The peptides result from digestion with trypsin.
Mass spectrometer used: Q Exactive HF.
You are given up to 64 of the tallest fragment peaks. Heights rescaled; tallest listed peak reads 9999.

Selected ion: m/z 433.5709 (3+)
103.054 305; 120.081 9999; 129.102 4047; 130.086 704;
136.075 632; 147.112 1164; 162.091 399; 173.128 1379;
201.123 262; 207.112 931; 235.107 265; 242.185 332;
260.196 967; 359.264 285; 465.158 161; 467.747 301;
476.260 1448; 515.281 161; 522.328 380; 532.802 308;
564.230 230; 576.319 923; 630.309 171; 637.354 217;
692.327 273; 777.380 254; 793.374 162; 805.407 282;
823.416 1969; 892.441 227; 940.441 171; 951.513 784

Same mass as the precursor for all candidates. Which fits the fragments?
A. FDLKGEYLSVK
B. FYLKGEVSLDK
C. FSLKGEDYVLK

C: FSLKGEDYVLK.

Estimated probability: 0.99
Fragment annotation:
147.11,y1
260.20,y2
359.26,y3
522.33,y4
637.35,y5
823.42,y7
951.51,y8
476.26,y8²⁺
532.80,y9²⁺
576.32,y10²⁺
235.11,b2
777.38,b7
940.44,b8
129.10,y1-H2O
130.09,y1-NH3
242.19,y2-H2O
805.41,y7-H2O
467.75,y8-NH3²⁺
207.11,a2
173.13,internal SL-CO
201.12,internal SL
465.16,internal GEDY
120.08,Imm-F
136.08,Imm-Y